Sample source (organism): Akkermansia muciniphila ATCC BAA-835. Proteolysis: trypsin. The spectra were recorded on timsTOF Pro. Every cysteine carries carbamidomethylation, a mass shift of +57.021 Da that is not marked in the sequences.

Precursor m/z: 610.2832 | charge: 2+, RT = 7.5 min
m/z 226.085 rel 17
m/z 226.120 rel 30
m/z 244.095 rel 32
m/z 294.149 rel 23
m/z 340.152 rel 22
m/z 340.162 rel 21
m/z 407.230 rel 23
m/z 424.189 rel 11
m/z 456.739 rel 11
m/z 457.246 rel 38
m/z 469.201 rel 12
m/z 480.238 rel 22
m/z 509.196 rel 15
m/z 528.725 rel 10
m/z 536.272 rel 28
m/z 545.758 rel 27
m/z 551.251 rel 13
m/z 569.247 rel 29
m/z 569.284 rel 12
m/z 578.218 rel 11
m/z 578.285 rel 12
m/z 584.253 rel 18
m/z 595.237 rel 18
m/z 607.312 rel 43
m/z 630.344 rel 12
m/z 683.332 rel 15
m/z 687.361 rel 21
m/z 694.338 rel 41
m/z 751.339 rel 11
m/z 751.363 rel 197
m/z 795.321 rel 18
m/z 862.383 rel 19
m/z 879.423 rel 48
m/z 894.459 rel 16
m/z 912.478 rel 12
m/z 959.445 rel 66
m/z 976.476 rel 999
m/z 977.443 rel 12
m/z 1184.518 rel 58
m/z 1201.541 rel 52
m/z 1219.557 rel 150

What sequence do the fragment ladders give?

The precursor at m/z 610.2832 with charge 2+ has a neutral mass of 1218.552 Da.

Series: y; read from: C-terminus; start: water plus a proton (19.018):
y2 294.149: +275.131 = a mass that would fit F + Q, or K + M(+15.99)
y3 407.230: +113.081 = L/I
y4 536.272: +129.042 = E
y5 607.312: +71.040 = A
y6 694.338: +87.026 = S
y7 751.363: +57.025 = G
y8 879.423: +128.060 = Q
y9 976.476: +97.053 = P
End of the y ladder to MH+: 243.08 = a mass that would fit D + Q, or E + N, or G + W

b series (read from the N-terminus; start 1.007, a proton):
b2 244.095: +243.088 = a mass that would fit D + Q, or E + N, or G + W
b4 469.201: +225.106 = a mass that would fit P + Q

Together the steps give <gap 243.088>PQGSAEL<gap 275.131>, with each open stretch written as its mass. Read L as L or I.

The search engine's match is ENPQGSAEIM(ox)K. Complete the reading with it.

The gap of 243.088 is EN, calculated 243.086.
The gap of 275.131 is M(ox)K, calculated 275.130.
Its calculated mass is 1218.555 Da, and the precursor gives 1218.552.

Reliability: confident
Fragment ions:
b2-18	226.085
internal PQ	226.120
b2	244.095
y2	294.149
internal NPQ	340.162
y3	407.230
b4	469.201
b5-17	509.196
y4	536.272
y10(2+)	545.758
p-64(2+)	578.285
b6-18	595.237
y5	607.312
y6-64	630.344
y7-64	687.361
y6	694.338
y7	751.363
b8-18	795.321
y8-17	862.383
y8	879.423
y9-64	912.478
y9-17	959.445
y9	976.476
p	1219.557